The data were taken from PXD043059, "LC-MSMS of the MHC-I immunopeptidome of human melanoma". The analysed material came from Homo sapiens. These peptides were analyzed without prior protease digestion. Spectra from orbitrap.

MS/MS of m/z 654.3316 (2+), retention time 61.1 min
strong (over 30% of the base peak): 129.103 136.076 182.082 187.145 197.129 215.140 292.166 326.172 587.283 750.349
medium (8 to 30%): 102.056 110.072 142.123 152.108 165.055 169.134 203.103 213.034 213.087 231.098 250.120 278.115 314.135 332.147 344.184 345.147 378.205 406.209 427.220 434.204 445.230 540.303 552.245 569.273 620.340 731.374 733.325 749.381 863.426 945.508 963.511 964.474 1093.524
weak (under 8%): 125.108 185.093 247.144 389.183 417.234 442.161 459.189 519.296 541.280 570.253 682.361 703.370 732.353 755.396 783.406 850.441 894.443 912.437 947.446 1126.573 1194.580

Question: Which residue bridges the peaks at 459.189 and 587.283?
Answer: A gap of 128.094 fits lysine (K), residue mass 128.095.

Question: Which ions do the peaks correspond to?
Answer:
182.082: y1
345.147: y2
459.189: y3
587.283: y4
750.349: y5
863.426: y6
964.474: y7
1093.524: y8
1194.580: y9
215.140: b2
344.184: b3
445.230: b4
963.511: b8
1126.573: b9
442.161: y3-NH3
569.273: y4-H2O
570.253: y4-NH3
733.325: y5-NH3
947.446: y7-NH3
197.129: b2-H2O
326.172: b3-H2O
427.220: b4-H2O
540.303: b5-H2O
703.370: b6-H2O
945.508: b8-H2O
187.145: a2
417.234: a4
203.103: internal TE-CO
213.087: internal TE-H2O
231.098: internal TE
250.120: internal NY-CO
278.115: internal NY
292.166: internal YK
314.135: internal TET-H2O
332.147: internal TET
378.205: internal TIY
406.209: internal YKN
519.296: internal IYKN
102.056: Imm-E
136.076: Imm-Y

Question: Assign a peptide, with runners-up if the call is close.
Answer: LTETIYKNYY [99%]

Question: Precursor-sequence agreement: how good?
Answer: The theoretical value, m/z 654.3295, yields a relative error of +3.2 ppm.